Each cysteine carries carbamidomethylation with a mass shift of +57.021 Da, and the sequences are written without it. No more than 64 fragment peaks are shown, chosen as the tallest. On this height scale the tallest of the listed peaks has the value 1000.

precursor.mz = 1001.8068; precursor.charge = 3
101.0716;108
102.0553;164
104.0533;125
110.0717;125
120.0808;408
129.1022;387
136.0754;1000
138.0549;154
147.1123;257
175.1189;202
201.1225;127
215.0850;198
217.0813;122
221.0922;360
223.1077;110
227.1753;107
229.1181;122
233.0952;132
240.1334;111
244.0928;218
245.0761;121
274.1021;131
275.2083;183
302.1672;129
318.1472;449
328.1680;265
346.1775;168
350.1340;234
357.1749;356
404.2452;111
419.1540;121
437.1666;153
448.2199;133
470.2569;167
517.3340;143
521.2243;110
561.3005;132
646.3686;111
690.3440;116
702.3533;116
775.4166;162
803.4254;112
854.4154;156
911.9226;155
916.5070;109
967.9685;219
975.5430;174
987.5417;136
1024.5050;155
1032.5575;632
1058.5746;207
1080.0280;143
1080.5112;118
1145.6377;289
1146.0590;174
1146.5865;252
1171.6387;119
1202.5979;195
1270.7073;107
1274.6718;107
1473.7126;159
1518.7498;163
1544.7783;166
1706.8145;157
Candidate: YGESYLDQILN[Deamidated]GMDEELGSLEELEKK (95%)
PTMs: deamidation on N11
Formula: C130H203N29O50S
Calculated monoisotopic mass: 3002.3954 Da
Error: +1.0 ppm
Matched intensity: 61%
Backbone bonds with an ion: 19 of 25
Species: Mus musculus
Stretches of unproven order: Y1-G2, D7-Q8, L10-N11, G12-M13, D14-E15, S19-L20
Annotated peaks:
147.11,y1
275.21,y2
404.25,y3
517.33,y4
646.37,y5
775.42,y6
975.54,y8
1032.56,y9
1145.64,y10
1274.67,y11
1518.75,y13
1706.81,y15
967.97,y17++
1024.51,y18++
1146.06,y20++
1202.60,y21++
221.09,b2
350.13,b3
437.17,b4
129.10,y1-H2O
1080.03,y19-NH3++
419.15,b4-H2O
201.12,int(SL)
217.08,int(ES)
227.18,int(IL)
229.12,int(LD)
244.09,int(DQ)
245.08,int(DE)
274.10,int(GES)
357.17,int(LDQ)
470.26,int(LDQI)
101.07,imm(Q)
102.06,imm(E)
104.05,imm(M)
136.08,imm(Y)

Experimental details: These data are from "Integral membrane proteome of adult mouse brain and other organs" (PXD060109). In terms of species, the sample is from Mus musculus. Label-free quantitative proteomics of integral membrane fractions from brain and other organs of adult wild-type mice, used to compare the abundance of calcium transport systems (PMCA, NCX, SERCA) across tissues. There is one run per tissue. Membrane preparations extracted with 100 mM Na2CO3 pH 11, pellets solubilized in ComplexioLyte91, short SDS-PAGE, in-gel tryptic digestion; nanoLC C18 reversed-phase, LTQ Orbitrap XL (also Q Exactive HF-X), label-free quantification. Sample details: genotype: wild type; material: lung; extract: integral membrane fraction (carbonate-extracted); time: adult. Cleaved with trypsin.